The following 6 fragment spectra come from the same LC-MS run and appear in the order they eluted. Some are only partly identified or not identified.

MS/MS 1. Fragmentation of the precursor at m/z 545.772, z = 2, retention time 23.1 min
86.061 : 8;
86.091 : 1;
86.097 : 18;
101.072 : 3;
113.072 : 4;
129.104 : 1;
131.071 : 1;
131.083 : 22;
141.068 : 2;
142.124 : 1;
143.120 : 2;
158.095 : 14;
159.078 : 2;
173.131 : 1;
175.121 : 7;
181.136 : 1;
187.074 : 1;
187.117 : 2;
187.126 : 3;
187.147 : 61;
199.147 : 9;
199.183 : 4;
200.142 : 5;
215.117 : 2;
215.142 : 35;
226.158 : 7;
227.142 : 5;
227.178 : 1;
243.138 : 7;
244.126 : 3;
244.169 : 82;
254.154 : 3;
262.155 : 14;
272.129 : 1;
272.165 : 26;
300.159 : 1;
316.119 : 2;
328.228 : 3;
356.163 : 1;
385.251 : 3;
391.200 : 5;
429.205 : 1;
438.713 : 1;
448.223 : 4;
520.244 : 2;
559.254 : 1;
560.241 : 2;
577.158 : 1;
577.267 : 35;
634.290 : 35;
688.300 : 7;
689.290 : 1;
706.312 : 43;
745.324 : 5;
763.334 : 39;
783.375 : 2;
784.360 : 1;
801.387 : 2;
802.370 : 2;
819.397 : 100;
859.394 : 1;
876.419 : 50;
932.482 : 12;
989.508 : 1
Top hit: (+57.02)-TLLEGEESR, probability 75%
Fragment matches:
- 175.121: y1
- 262.155: y2
- 391.200: y3
- 520.244: y4
- 577.267: y5
- 706.312: y6
- 819.397: y7
- 932.482: y8
- 159.078: b1
- 272.165: b2
- 385.251: b3
- 158.095: y1-NH3
- 559.254: y5-H2O
- 560.241: y5-NH3
- 688.300: y6-H2O
- 689.290: y6-NH3
- 801.387: y7-H2O
- 802.370: y7-NH3
- 254.154: b2-H2O
- 131.083: a1
- 244.169: a2
- 187.074: int EG
- 199.183: int LL-CO
- 215.142: int LE-CO
- 227.178: int LL
- 243.138: int LE
- 300.159: int LEG
- 316.119: int EGE
- 429.205: int LEGE
- 86.097: immonium L/I

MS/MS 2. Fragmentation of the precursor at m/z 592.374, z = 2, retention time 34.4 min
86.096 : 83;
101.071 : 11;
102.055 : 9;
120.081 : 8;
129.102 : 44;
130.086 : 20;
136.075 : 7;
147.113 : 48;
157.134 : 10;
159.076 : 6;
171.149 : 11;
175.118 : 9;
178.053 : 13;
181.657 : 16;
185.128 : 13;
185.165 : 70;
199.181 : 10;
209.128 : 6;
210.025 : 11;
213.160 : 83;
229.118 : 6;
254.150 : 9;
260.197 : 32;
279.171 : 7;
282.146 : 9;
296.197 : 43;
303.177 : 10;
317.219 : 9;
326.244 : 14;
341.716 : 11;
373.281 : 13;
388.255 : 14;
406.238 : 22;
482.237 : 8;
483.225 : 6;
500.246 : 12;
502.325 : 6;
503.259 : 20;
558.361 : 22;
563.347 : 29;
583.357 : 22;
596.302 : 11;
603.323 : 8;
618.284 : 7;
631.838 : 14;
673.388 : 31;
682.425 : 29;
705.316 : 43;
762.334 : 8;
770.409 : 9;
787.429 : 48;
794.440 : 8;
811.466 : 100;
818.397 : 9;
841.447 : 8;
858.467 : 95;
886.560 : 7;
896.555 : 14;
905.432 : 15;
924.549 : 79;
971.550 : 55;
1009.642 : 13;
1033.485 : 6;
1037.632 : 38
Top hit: no peptide assigned

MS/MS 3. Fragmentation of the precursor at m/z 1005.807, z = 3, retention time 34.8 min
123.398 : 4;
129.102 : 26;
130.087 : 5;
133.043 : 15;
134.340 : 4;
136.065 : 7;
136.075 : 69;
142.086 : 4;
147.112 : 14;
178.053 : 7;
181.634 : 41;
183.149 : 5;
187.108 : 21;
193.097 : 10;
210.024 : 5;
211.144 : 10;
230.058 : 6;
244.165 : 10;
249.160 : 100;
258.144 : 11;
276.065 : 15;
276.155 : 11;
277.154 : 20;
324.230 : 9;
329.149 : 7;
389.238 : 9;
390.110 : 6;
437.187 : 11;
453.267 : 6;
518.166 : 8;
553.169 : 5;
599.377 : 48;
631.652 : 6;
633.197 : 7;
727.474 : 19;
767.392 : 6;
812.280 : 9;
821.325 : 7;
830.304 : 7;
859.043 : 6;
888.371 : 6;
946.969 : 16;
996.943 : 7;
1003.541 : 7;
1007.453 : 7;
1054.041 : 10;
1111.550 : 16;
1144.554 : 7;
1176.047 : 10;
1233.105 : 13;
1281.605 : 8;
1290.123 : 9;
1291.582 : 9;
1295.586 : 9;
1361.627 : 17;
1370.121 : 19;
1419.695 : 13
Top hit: YIC(+57.02)DNQDTISSK(+58.01)LKEC(+57.02)C(+57.02)DKPLLEK, probability 70%
Fragment matches:
- 147.112: y1
- 276.155: y2
- 389.238: y3
- 599.377: y5
- 727.474: y6
- 1291.582: y10
- 1419.695: y11
- 946.969: y15++
- 1054.041: y17++
- 1111.550: y18++
- 1290.123: y21++
- 1370.121: y22++
- 277.154: b2
- 437.187: b3
- 1007.453: b16++
- 129.102: y1-H2O
- 130.087: y1-NH3
- 258.144: y2-H2O
- 1144.554: y9-H2O
- 1281.605: y21-NH3++
- 1361.627: b22-H2O++
- 249.160: a2
- 183.149: int PL-CO
- 211.144: int PL
- 276.065: int C(+57.02)D
- 324.230: int PLL
- 390.110: int C(+57.02)DN
- 453.267: int PLLE
- 518.166: int C(+57.02)DNQ
- 133.043: immonium C(cam)
- 136.075: immonium Y

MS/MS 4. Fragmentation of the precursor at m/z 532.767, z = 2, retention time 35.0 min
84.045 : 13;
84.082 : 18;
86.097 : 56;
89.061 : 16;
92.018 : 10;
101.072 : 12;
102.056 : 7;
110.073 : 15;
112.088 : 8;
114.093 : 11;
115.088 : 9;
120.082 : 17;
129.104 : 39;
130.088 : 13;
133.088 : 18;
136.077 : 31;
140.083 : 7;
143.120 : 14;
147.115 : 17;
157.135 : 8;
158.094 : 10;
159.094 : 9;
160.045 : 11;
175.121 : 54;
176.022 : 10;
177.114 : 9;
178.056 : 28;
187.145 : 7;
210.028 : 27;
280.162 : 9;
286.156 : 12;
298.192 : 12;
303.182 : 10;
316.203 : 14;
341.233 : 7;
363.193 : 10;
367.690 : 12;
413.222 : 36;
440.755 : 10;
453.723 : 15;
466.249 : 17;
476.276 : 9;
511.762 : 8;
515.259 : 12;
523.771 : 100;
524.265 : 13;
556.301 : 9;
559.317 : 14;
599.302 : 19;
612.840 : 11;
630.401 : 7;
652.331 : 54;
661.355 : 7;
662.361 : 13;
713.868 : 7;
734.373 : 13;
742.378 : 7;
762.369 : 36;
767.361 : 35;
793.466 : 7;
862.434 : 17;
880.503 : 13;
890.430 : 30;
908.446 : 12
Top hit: (+27.99)-IRDWYQR, probability 75%
Fragment matches:
- 175.121: y1
- 303.182: y2
- 466.249: y3
- 652.331: y4
- 767.361: y5
- 298.192: b2
- 413.222: b3
- 599.302: b4
- 762.369: b5
- 890.430: b6
- 158.094: y1-NH3
- 286.156: y2-NH3
- 453.723: y6-NH3++
- 114.093: a1
- 734.373: a5
- 862.434: a6
- 523.771: prec-H2O++
- 524.265: prec-NH3++
- 84.045: immonium Q-NH3
- 86.097: immonium L/I
- 101.072: immonium Q
- 112.088: immonium R-NH3
- 136.077: immonium Y
- 159.094: immonium W

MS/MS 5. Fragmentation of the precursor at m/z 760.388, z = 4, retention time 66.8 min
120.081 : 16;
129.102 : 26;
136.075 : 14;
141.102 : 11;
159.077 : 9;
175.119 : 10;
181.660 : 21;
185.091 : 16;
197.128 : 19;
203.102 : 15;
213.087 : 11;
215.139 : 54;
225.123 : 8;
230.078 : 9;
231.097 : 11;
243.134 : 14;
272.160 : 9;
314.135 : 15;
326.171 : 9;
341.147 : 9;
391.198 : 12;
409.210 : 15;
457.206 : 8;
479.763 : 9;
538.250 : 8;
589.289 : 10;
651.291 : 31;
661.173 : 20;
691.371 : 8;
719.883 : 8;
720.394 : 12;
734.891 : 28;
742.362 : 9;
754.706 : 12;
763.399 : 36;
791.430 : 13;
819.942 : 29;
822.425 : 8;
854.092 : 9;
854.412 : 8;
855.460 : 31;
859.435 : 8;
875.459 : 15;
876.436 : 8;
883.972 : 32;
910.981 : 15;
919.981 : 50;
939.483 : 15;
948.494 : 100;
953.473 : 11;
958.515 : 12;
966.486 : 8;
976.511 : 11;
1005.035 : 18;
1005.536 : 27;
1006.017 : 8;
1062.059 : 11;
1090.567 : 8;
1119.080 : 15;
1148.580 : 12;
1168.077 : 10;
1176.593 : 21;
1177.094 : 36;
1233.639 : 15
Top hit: ELTTEIDNNIEQISSYKSE(+57.02)ITELRR, probability 25% or ELTTEIDNNIEQISSYKSEITE(+57.02)LRR, probability 25% or ELTTEIDNNIEQISSYK(+57.02)SEITELRR, probability 10% or ELTTEIDNNIE(+57.02)QISSYKSEITELRR, probability 10%
Fragment matches (first sequence):
- 175.119: y1
- 719.883: y11++
- 763.399: y12++
- 819.942: y13++
- 883.972: y14++
- 948.494: y15++
- 1005.035: y16++
- 1062.059: y17++
- 1119.080: y18++
- 1176.593: y19++
- 822.425: y20+++
- 243.134: b2
- 875.459: y14-NH3++
- 939.483: y15-H2O++
- 1168.077: y19-NH3++
- 225.123: b2-H2O
- 326.171: b3-H2O
- 215.139: a2
- 457.206: int IDNN
- 136.075: immonium Y
- 1005.536: y16++ isotope
- 1177.094: y19++ isotope

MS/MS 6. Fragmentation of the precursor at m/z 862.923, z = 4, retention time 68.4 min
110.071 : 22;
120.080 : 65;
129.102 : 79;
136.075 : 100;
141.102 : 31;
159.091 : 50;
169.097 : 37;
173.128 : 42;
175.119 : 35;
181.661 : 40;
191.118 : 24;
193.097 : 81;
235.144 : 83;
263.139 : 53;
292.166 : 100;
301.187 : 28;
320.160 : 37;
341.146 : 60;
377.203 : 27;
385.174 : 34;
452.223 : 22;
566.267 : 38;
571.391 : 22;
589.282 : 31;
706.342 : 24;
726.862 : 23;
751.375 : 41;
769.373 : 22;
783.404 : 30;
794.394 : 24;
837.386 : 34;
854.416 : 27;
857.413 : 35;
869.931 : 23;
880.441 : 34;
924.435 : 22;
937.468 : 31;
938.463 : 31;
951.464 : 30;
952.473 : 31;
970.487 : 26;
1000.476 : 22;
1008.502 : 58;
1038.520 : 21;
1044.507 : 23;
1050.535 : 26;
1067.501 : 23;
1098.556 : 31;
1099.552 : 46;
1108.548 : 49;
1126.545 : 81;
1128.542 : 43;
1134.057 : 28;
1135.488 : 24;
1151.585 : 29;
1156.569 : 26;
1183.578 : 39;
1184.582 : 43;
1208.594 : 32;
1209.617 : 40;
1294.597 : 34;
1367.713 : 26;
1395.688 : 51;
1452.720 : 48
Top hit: no confident match

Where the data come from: The material is from Mus musculus. Digestion: trypsin. Precursors were fragmented using HCD; instrument: Orbitrap Eclipse.